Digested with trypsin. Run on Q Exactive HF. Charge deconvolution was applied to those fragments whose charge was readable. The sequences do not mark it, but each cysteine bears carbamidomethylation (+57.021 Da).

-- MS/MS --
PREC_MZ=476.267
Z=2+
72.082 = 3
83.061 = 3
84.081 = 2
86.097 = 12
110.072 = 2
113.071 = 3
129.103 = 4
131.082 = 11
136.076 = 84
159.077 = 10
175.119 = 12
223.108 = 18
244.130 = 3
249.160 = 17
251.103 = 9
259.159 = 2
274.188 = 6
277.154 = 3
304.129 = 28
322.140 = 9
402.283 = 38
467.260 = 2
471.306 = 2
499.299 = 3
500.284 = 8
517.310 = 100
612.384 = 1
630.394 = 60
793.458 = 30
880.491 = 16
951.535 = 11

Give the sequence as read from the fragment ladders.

The precursor's neutral mass is 950.519 Da, given m/z 476.267 and charge 2+.

Reading from the C-terminal end, the y series starts at water plus a proton (19.018):
y1 175.119: +156.101 = R
y2 274.188: +99.069 = V
y3 402.283: +128.095 = K
y5 630.394: +228.111 = a gap consistent with D + L/I, or E + V, or M + P
y6 793.458: +163.064 = Y
y7 880.491: +87.033 = S
MH+ - last y ion: 71.04 = A

b series | from N-terminus | start H+ (1.007):
b2 159.077: +158.070 = a gap consistent with A + S, or G + T
b3 322.140: +163.063 = Y

Reading, N- to C-terminus: ASY<228.111>KVR (unresolved stretches are given as masses).

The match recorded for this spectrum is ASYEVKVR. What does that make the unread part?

228.111: EV, 228.111 by calculation
Whole peptide: calculated 950.519 Da, measured 950.519.

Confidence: 99%
What each peak is:
72.082  imm(V)
84.081  imm(K-NH3)
131.082  a2
136.076  imm(Y)
159.077  b2
175.119  y1
223.108  int SY-CO
251.103  int SY
274.188  y2
304.129  b3-H2O
322.140  b3
402.283  y3
467.260  precursor-H2O^2
612.384  y5-H2O
630.394  y5
793.458  y6
880.491  y7